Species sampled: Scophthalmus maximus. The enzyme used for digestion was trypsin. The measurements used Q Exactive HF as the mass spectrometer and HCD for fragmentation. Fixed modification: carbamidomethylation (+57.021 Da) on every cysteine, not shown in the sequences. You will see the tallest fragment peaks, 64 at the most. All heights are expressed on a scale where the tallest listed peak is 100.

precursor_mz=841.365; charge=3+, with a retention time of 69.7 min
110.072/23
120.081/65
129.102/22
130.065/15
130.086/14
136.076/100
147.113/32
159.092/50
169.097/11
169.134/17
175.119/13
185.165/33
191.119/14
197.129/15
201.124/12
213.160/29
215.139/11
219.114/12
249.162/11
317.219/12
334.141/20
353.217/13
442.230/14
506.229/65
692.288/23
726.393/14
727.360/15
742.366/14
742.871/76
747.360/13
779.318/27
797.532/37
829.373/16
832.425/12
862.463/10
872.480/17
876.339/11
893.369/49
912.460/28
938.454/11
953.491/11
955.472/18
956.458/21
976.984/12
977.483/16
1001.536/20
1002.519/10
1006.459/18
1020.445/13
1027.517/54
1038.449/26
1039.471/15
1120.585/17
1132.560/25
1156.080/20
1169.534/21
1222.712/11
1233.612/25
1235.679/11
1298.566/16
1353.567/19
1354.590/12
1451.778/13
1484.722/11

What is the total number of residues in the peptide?
Length: 21 residues.

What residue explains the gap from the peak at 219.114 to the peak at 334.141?
Subtraction gives 115.027, which matches the residue mass of aspartate (D) (115.027).

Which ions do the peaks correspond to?
147.113 (y1 +K) | 506.229 (y4 +PM(ox)D) | 692.288 (y6 +GE) | 779.318 (y7 +S) | 893.369 (y8 +N) | 1006.459 (y9 +I) | 1169.534 (y10 +Y) | 1298.566 (y11 +E) | 219.114 (b2 +FA) | 334.141 (b3 +D) | 1038.449 (b9) | 1353.567 (b11 +WE) | 129.102 (y1-H2O) | 130.086 (y1-NH3) | 442.230 (y4-CH4SO) | 829.373 (y8-CH4SO) | 876.339 (y8-NH3) | 1020.445 (b9-H2O) | 191.119 (a2) | 201.124 (internal LS) | 120.081 (immonium F) | 136.076 (immonium Y) | 159.092 (immonium W)

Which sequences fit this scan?
FADLSEDM(ox)LWEYINSGEPM(ox)DK
Confidence: near certain
Alternative assignments: none